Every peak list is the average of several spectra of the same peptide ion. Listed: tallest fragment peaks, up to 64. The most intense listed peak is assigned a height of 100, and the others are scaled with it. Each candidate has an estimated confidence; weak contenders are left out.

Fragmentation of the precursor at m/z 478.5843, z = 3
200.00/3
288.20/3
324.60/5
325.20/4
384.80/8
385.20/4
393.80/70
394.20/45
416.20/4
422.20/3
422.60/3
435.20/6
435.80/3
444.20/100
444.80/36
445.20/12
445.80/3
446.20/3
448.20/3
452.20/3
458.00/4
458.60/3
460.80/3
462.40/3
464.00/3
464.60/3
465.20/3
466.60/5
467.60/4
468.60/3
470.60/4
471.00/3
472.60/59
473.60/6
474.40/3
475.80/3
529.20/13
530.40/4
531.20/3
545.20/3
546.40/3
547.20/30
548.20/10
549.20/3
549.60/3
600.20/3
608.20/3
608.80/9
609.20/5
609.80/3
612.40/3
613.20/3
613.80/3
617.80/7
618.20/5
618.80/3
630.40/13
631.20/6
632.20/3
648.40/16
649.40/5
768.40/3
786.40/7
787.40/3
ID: AQFTVTPGSEQIR
Confidence in the match: near certain
Not ruled out: none found
PTMs: none | Calculated monoisotopic mass: 1432.7310 Da | Matched intensity: 59%
Peak annotations: 200.00 -> b2 | 288.20 -> y2 | 384.80 -> y7-H2O 2+ | 393.80 -> y7 2+ | 416.20 -> y3 | 444.20 -> y8 2+ | 448.20 -> b4 | 472.60 -> p-H2O 3+ | 529.20 -> b5-H2O | 545.20 -> y4 | 547.20 -> b5 | 548.20 -> b5 iso1 | 608.80 -> y11-H2O 2+ | 630.40 -> b12 2+ or b6-H2O | 648.40 -> b6 | 649.40 -> b6 iso1 | 786.40 -> y7 | 787.40 -> y7 iso1

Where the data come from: The specimen is from Danio rerio. Fragmentation = CID. Fragment m/z values are accurate only to about 0.5.